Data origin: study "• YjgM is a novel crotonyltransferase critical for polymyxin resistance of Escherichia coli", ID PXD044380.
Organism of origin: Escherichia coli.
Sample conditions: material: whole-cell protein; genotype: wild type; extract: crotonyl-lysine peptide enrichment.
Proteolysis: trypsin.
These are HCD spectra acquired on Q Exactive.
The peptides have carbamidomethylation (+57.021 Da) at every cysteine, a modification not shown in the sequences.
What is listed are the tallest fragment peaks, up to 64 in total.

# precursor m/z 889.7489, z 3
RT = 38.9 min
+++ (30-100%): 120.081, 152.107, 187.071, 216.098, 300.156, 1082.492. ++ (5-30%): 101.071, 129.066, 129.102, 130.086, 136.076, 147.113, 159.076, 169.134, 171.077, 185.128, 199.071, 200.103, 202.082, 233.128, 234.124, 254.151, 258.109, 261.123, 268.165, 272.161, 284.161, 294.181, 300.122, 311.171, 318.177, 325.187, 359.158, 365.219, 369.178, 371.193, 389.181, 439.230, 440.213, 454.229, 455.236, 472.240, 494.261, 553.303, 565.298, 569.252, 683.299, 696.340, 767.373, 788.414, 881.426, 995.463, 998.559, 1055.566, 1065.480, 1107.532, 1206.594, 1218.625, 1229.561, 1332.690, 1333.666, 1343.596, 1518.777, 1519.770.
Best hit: DAIATVNK[+68.0262]QEDANFSNNAMAEAFK - 99%
Calculated monoisotopic mass: 2666.2282 Da
Matched intensity: 58%
Bond coverage: 16 of 23
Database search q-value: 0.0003
Protein's organism: Escherichia coli
Measured neutral mass: 2666.225 Da
Order not fixed by the main ion series: D1-A2, V6-A12
Peak assignments: y1 (147.113) | y2 (294.181) | y3 (365.219) | y4 (494.261) | y5 (565.298) | y6 (696.340) | y7 (767.373) | y8 (881.426) | y9 (995.463) | y10 (1082.492) | y11 (1229.561) | y12 (1343.596) | b2 (187.071) | b3 (300.156) | b4 (371.193) | b5 (472.240) | y1-H2O (129.102) | y1-NH3 (130.086) | b5-H2O (454.229) | b6-H2O (553.303) | a2 (159.076) | a3 (272.161) | internal AI (185.128) | internal SN (202.082) | internal QE (258.109) | internal NK[+68.0262] (311.171) | internal K[+68.0262]Q (325.187) | internal NK[+68.0262]Q (439.230) | Imm-Q (101.071) | Imm-F (120.081)